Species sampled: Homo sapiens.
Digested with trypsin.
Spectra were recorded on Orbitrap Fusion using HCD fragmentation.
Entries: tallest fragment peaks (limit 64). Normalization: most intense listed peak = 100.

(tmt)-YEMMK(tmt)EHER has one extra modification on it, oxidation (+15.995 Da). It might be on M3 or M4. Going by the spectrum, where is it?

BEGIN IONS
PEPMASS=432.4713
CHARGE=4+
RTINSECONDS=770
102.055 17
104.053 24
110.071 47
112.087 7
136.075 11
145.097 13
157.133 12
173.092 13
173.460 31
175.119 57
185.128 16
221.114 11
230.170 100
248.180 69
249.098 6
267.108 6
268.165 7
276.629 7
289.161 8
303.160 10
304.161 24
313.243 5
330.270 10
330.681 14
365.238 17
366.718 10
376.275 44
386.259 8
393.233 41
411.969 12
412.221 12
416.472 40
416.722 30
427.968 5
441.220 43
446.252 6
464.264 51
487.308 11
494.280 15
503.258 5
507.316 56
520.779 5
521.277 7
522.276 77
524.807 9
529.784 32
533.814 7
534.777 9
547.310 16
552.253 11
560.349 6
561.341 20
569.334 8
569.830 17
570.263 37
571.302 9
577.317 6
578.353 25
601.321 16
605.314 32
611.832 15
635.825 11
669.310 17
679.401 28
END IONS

It is M3, and not M4, that fits y6^2 at 529.784 and b3 at 669.310. Result: site M3, (tmt)-YEM(ox)MK(tmt)EHER.

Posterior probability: 99%
Explained peaks:
- 102.055: imm(E)
- 104.053: imm(M)
- 110.071: imm(H)
- 112.087: imm(R-NH3)
- 136.075: imm(Y)
- 175.119: y1
- 221.114: y3^2
- 230.170: whole tag
- 249.098: int(EH-H2O)
- 267.108: int(EH)
- 276.629: y4-H2O^2
- 304.161: y2
- 365.238: a1
- 393.233: b1
- 416.472: prec-CH4SO^4
- 416.722: prec-CH4SO^4 iso1
- 427.968: prec-H2O^4
- 441.220: y3
- 464.264: y5^2
- 487.308: int(K(tmt)E)
- 494.280: a2
- 520.779: y6-H2O^2
- 521.277: y6-H2O^2 iso1
- 522.276: b2
- 529.784: y6^2
- 552.253: y4-H2O
- 570.263: y4
- 605.314: b3-CH4SO
- 669.310: b3